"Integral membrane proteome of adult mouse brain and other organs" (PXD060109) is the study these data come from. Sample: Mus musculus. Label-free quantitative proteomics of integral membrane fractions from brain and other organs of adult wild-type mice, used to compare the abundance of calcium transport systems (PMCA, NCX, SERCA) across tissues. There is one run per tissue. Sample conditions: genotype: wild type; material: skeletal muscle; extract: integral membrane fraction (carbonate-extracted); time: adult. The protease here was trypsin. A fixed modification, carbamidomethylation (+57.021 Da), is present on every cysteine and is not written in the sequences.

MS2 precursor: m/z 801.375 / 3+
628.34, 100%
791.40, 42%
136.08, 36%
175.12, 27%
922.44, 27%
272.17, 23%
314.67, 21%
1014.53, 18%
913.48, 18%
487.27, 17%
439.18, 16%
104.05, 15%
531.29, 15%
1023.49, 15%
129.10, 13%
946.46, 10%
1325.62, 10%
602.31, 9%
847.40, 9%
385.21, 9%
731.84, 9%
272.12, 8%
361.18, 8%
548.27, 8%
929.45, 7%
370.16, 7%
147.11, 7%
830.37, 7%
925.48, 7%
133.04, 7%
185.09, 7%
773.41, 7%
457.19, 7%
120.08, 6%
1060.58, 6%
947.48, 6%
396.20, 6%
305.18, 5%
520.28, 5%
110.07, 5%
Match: [+27.9949]-KDLYANNVMSGGTTMYPGIADR, probability 45%; else K[+27.9949]DLYANNVMSGGTTMYPGIADR, probability 30%
Observed mass: 2401.103 Da
Fragment assignments for the first candidate:
y1 175.12
y3 361.18
y5 531.29
y6 628.34
y6++ 314.67
y7 791.40
y7++ 396.20
y8 922.44
y9 1023.49
y13 1325.62
b2 272.12
b3 385.21
b4 548.27
b7 847.40
b8 946.46
b7-NH3 830.37
b8-NH3 929.45
b14-H2O++ 731.84
a1 129.10
a4 520.28
Imm-M 104.05
Imm-Y 136.08